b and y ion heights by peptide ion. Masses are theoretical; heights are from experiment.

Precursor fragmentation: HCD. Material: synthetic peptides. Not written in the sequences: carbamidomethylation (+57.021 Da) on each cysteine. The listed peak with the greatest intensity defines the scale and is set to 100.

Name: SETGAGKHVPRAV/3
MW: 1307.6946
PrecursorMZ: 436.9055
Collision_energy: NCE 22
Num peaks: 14
217.082 26 b2
318.130 2 b3
339.706 5 y6(2+)
384.685 3 b8(2+)
432.264 2 y8(2+)
434.220 9 b9(2+)
442.277 20 y4
467.783 3 y9(2+)
496.293 19 y10(2+)
541.346 4 y5
546.817 100 y11(2+)
611.339 4 y12(2+)
678.405 3 y6
768.363 3 b8

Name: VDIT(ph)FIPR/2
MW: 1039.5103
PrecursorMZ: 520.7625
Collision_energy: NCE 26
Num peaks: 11
175.119 21 y1
215.103 45 b2
272.172 100 y2
328.187 9 b3
385.256 48 y3
413.715 45 y6(2+)
532.324 61 y4
656.269 7 b5
713.338 33 y5
826.422 18 y6
941.449 44 y7

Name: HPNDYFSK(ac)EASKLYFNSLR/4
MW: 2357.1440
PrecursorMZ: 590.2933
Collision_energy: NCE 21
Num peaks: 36
235.119 3 b2
314.130 2 b5(2+)
318.677 7 y5(2+)
375.235 6 y3
387.664 2 b6(2+)
400.208 3 y6(2+)
431.180 8 b7(2+)
464.189 8 b4
482.893 11 b12(3+)
489.278 24 y4
499.940 18 y12(3+)
516.233 2 b8(2+)
520.588 2 b13(3+)
520.798 4 y8(2+)
528.951 37 y13(3+)
564.314 19 y9(2+)
574.942 4 b14(3+)
577.974 12 y14(3+)
580.754 14 b9(2+)
599.833 61 y10(2+)
616.273 7 b10(2+)
623.965 2 b15(3+)
627.252 38 b5
636.346 31 y5
659.789 2 b11(2+)
664.354 100 y11(2+)
723.836 17 b12(2+)
749.407 36 y12(2+)
774.321 35 b6
780.378 47 b13(2+)
792.923 66 y13(2+)
799.410 14 y6
861.353 9 b7
861.910 31 b14(2+)
866.457 13 y14(2+)
1031.458 4 b8

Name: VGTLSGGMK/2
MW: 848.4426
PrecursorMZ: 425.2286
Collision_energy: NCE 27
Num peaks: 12
147.113 7 y1
157.097 23 b2
258.145 11 b3
278.153 3 y2
296.660 2 y6(2+)
335.175 3 y3
347.184 3 y7(2+)
392.196 12 y4
479.228 57 y5
592.312 29 y6
693.360 39 y7
750.381 100 y8

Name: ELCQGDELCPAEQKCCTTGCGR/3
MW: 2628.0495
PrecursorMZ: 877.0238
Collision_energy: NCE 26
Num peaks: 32
175.119 2 y1
232.140 2 y2
243.134 10 b2
392.171 2 y3
403.165 11 b3
449.193 5 y4
531.223 2 b4
550.240 11 y5
588.245 1 b5
614.255 10 y10(2+)
651.288 5 y6
678.776 7 y11(2+)
703.272 5 b6
714.295 5 y12(2+)
762.821 100 y13(2+)
811.319 6 y7
832.314 2 b7
842.837 51 y14(2+)
899.379 21 y15(2+)
963.900 19 y16(2+)
971.349 16 y8
1021.413 21 y17(2+)
1049.924 77 y18(2+)
1099.444 6 y9
1105.429 27 b9
1113.953 23 y19(2+)
1193.969 14 y20(2+)
1227.503 6 y10
1356.545 3 y11
1427.582 2 y12
1524.635 11 y13
1684.666 2 y14

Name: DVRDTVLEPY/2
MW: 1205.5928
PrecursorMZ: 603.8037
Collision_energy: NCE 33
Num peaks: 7
182.081 12 y1
279.134 100 y2
371.204 2 b3
587.278 2 b5
686.347 13 b6
799.431 21 b7
928.473 90 b8

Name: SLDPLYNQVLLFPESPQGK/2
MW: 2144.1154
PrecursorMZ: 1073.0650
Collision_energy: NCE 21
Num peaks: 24
147.113 2 y1
204.134 2 y2
316.150 3 b3
429.246 12 y4
516.278 8 y5
526.287 6 b5
689.350 15 b6
742.373 100 y7
803.393 5 b7
810.425 2 y14(2+)
889.441 49 y8
915.493 42 y16(2+)
931.452 7 b8
973.007 10 y17(2+)
1002.525 21 y9
1030.520 15 b9
1115.609 24 y10
1143.604 12 b10
1214.678 10 y11
1256.688 14 b11
1342.737 7 y12
1403.757 28 b12
1456.779 19 y13
1619.843 8 y14

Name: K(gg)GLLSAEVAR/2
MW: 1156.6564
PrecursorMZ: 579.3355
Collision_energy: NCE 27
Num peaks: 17
175.119 8 y1
246.156 9 y2
300.167 19 b2
345.224 13 y3
413.251 58 b3
474.267 12 y4
526.335 43 b4
545.304 29 y5
613.367 12 b5
632.336 100 y6
684.404 7 b6
745.420 91 y7
813.446 7 b7
858.504 53 y8
912.515 7 b8
915.526 50 y9
983.552 4 b9